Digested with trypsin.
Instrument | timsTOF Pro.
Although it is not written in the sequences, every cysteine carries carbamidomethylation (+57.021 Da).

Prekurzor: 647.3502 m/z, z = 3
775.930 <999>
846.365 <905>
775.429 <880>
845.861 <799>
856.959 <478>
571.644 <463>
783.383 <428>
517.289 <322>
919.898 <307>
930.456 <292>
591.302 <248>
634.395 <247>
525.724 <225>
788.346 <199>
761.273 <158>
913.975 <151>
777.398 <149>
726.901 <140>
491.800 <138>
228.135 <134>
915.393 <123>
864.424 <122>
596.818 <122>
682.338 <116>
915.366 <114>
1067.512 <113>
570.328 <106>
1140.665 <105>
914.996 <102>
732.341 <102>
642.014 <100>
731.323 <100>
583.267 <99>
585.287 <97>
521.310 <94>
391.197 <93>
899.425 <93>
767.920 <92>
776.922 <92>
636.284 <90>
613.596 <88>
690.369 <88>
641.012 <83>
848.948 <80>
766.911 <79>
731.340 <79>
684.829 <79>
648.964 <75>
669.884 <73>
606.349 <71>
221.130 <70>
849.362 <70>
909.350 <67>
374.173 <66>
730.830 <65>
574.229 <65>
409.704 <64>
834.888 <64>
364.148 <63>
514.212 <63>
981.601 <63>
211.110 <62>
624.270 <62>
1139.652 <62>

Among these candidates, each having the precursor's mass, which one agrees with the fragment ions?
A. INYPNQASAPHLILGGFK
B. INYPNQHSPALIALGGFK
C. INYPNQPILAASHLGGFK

Candidate A.

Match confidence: 99%
Assigned peaks:
211.110 b2-NH3
228.135 b2
374.173 b3-NH3
391.197 b3
517.289 y15+++
521.310 y5
570.328 y11++
571.644 y16+++
634.395 y6
669.884 y13++
726.901 y14++
766.911 b14++
775.429 y15++
775.930 y15++ isotope
783.383 b7-H2O
856.959 y16++
913.975 y17++
981.601 y9
1139.652 y11